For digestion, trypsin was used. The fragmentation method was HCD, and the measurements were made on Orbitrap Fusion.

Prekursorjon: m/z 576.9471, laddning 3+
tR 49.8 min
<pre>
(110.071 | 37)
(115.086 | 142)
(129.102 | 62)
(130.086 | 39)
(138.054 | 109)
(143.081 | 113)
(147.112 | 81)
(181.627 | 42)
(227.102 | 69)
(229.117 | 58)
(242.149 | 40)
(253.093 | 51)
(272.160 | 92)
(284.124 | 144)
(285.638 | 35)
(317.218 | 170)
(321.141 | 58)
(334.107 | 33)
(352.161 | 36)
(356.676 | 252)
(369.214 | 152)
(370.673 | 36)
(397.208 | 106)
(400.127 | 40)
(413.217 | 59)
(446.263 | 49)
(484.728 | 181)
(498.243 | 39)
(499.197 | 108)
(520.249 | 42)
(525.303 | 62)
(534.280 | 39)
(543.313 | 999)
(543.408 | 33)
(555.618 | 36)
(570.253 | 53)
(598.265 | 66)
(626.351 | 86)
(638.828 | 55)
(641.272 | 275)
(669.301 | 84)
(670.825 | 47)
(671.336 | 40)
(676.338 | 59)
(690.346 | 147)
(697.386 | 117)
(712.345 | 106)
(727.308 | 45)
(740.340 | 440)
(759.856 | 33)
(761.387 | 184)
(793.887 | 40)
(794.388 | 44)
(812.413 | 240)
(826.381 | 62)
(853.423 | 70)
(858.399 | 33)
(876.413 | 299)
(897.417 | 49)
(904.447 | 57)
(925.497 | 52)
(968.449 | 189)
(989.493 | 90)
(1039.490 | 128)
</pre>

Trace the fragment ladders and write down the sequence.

The precursor is at m/z 576.9471, its charge is 3+, and its neutral mass is 1727.819 Da.

y series (read from the C-terminus; start 19.018, water plus a proton):
y1 147.112: +128.094 = K
y3 317.218: +170.106 = possibly A + V, or G + L/I (order not shown)
y4 446.263: +129.045 = E
y5 543.313: +97.050 = P
y6 690.346: +147.033 = M(+15.99)
y7 761.387: +71.041 = A
y8 876.413: +115.026 = D
y9 989.493: +113.080 = L/I
Step from the final y ion to the whole peptide (MH+): 739.33 = a gap of unknown composition

b-ion series, N-terminus onward, starting at 1.007 (a proton):
b2 143.081: +142.074 = perhaps A + A
b3 242.149: +99.068 = V
b 641.272: +399.123 = a gap of unknown composition
b 740.340: +99.068 = V
b 853.423: +113.083 = L/I
b 968.449: +115.026 = D
b 1039.490: +71.041 = A

Reading, N- to C-terminus: <gap 142.074>V<gap 399.123>VLDAM[Oxidation]PE<gap 170.106>K (unresolved stretches are given as masses). Read L as L or I.

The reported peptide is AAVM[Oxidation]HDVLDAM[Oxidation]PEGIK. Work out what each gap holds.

142.074 Da is AA, whose residues add up to 142.074.
399.123 Da is M[Oxidation]HD, whose residues add up to 399.121.
170.106 Da is GI, whose residues add up to 170.106.
The peptide's calculated mass is 1727.822 Da.

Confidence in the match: 0.99
Fragment matches: 147.112 y1 | 317.218 y3 | 446.263 y4 | 543.313 y5 | 272.160 y5++ | 690.346 y6 | 761.387 y7 | 876.413 y8 | 989.493 y9 | 670.825 y12++ | 793.887 y14++ | 143.081 b2 | 242.149 b3 | 641.272 b6 | 321.141 b6++ | 740.340 b7 | 370.673 b7++ | 853.423 b8 | 968.449 b9 | 484.728 b9++ | 1039.490 b10 | 520.249 b10++ | 129.102 y1-H2O | 130.086 y1-NH3 | 525.303 y5-H2O | 626.351 y6-CH4SO | 697.386 y7-CH4SO | 812.413 y8-CH4SO | 858.399 y8-H2O | 925.497 y9-CH4SO | 638.828 y12-CH4SO++ | 676.338 b7-CH4SO | 904.447 b9-CH4SO | 115.086 a2 | 712.345 a7 | 555.618 prec-CH4SO+++ | 227.102 internal-PE | 229.117 internal-LD | 253.093 internal-HD | 284.124 internal-PEG | 334.107 internal-DAM[Oxidation] | 352.161 internal-HDV | 397.208 internal-PEGI | 400.127 internal-M[Oxidation]HD | 499.197 internal-VM[Oxidation]HD | 110.071 Imm-H | 794.388 y14++ 13C